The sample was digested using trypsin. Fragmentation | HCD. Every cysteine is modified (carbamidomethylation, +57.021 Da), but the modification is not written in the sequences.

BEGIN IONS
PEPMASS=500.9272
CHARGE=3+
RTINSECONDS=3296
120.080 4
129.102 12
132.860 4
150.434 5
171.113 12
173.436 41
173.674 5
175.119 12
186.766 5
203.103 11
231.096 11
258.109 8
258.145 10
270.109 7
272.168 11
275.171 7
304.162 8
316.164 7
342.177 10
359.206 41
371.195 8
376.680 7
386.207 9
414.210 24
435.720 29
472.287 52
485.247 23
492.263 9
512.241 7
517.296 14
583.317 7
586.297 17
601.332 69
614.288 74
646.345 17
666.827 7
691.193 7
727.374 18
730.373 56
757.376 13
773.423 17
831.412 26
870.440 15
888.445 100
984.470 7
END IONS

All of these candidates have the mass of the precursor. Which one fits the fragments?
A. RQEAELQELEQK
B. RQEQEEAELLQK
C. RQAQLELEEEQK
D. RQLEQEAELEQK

A
b and y ions that find a matching peak: 8 for A, 2 for B, 1 for C and 4 for D.

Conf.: 99%
Peak annotations: b5 = 614.288 | b3 = 414.210 | b4 = 485.247 | b6 = 727.374 | a5 = 586.297 | y5 = 646.345 | y4 = 517.296 | y6-NH3 = 757.376 | y1-H2O = 129.102 | y2-NH3 = 258.145 | internal ELQ = 371.195 | b8 = 984.470 | y2 = 275.171
Another precursor seems to contribute: LGTEEISPR (2+, m/z 501.27): b2 = 171.113 | y1 = 175.119 | y3 = 359.206 | y4 = 472.287 | y5 = 601.332 | y6 = 730.373 | y8 = 888.445